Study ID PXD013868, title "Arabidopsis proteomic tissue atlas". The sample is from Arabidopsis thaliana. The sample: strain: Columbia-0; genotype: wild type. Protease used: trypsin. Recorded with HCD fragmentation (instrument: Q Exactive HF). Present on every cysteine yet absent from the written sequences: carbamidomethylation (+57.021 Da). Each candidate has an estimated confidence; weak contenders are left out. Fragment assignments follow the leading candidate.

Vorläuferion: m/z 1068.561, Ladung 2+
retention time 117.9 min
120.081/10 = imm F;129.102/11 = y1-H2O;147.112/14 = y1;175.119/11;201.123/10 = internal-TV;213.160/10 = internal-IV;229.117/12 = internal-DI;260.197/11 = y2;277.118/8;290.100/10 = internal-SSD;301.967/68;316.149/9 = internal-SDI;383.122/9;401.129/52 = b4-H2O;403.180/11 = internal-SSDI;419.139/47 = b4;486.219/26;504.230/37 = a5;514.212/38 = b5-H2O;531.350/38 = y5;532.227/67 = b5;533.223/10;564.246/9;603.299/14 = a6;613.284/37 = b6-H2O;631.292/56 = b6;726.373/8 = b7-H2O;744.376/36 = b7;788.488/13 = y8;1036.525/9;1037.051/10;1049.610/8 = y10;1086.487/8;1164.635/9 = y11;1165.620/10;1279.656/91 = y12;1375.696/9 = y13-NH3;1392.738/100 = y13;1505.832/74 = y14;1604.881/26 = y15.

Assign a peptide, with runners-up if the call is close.
ESSDIVILDDNFASVATVLK
Match probability: 99%
Close rivals: none found

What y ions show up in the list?
y1, y2, y5, y8, y10, y11, y12, y13, y14 and y15.

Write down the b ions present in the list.
b4, b5, b6 and b7.

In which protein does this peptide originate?
Calcium-transporting ATPase 12, plasma membrane-type (ACA12, Q9LY77), residues 778 to 797 (other genes whose proteins hold it: 5).